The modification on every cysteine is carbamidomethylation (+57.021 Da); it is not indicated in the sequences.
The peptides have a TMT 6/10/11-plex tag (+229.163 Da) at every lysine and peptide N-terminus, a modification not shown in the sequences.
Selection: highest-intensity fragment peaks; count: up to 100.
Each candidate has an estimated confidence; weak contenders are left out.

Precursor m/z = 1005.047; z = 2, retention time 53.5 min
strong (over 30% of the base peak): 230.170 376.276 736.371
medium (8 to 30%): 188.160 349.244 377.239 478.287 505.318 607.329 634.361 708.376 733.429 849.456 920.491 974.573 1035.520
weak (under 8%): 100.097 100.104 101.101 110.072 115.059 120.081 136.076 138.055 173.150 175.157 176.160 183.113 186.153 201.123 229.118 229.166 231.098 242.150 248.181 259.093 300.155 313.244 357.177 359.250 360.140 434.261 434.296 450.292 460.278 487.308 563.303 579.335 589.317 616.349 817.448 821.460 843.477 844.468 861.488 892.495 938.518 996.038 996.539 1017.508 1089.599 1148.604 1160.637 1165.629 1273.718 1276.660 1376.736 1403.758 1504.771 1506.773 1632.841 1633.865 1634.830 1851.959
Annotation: imm(F) (120.08), internal DL-CO (201.12), internal DL (229.12), whole tag (230.17), internal TE (231.10), internal LQ (242.15), internal EE (259.09), internal LAD (300.16), a1+ (349.24), internal DLQ (357.18), y1-NH3+ (359.25), internal TEE (360.14), y1+ (376.28), b1+ (377.24), a2+ (450.29), b2-H2O+ (460.28), b2+ (478.29), y2-H2O+ (487.31), y2+ (505.32), a3+ (579.34), b3-H2O+ (589.32), b3+ (607.33), y3-H2O+ (616.35), y3+ (634.36), a4+ (708.38), y4+ (733.43), b4+ (736.37), a5+ (821.46), y5-H2O+ (843.48), y5-NH3+ (844.47), b5+ (849.46), y5+ (861.49), a6+ (892.50), b6+ (920.49), y6+ (974.57), parent-H2O++ (996.04), parent-NH3++ (996.54), b7-H2O+ (1017.51), b7+ (1035.52), y7+ (1089.60), b8+ (1148.60), y8+ (1160.64), y9+ (1273.72), b9+ (1276.66), b11+ (1504.77), y12+ (1632.84)
Peptide: FTEELADLQVEEK
How sure: 0.99
PTMs: only the fixed ones | Theoretical neutral mass: 2008.0770 Da | Explained intensity: 88% | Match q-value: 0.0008 | Species: Mus musculus | Precursor neutral mass: 2008.079 Da | Residues whose order the peaks leave open: none

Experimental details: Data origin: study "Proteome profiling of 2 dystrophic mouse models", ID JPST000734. Organism(s): Mus musculus. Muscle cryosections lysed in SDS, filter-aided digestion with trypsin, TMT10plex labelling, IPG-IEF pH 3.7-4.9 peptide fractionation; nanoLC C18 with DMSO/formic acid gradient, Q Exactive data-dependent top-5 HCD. The sample: strain: C57BL/6 background; material: tibialis anterior muscle; health: mixed: healthy and Duchenne muscular dystrophy models; time: 80 weeks of age; multiplexed genotypes: wild type, mdx, mdx52 (3 mice each); fraction: IEF fraction 16. The sample was digested using trypsin. Note that the data were acquired on Q Exactive with HCD fragmentation.